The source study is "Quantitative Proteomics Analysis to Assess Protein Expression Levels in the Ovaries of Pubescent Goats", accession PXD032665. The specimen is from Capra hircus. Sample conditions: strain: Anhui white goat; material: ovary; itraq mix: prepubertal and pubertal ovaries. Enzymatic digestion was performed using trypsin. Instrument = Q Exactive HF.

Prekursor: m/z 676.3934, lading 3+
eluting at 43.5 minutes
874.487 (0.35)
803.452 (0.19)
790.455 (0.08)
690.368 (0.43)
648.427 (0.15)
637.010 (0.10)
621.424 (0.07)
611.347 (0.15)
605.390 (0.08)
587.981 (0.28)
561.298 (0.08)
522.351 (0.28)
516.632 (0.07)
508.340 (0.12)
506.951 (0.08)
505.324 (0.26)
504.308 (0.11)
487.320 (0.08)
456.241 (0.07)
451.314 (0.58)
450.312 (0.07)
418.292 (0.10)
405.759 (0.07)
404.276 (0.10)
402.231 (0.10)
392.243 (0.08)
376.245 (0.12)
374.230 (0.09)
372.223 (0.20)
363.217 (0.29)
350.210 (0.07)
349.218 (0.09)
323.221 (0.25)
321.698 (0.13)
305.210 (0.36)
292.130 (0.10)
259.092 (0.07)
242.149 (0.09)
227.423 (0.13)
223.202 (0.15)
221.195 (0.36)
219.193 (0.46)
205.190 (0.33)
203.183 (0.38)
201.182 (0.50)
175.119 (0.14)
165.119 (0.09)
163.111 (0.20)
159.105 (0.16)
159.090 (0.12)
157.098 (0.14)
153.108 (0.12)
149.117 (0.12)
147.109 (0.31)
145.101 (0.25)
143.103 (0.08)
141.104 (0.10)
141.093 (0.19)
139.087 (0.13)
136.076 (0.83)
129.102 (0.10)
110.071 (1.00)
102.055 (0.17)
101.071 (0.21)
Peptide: [+304.2054]-AQADLAYQLQVAK[+304.2054] (very strong, 99%)
Elemental formula: C77[13C]14H151N23[15N]2O26
Error: -4.4 ppm
Share of listed intensity explained: 30%
Bonds covered: 8 of 12
Protein match: Flotillin (FLOT1, A0A8C2R548)
Observed mass: 2026.158 Da
Ions assigned: y1 at 451.314, y2 at 522.351, y3 at 621.424, b1 at 376.245, b2 at 504.308, b4 at 690.368, b5 at 803.452, b6 at 874.487, y2-NH3 at 505.324, Imm-Q at 101.071, Imm-Y at 136.076, cleaved tag at 305.210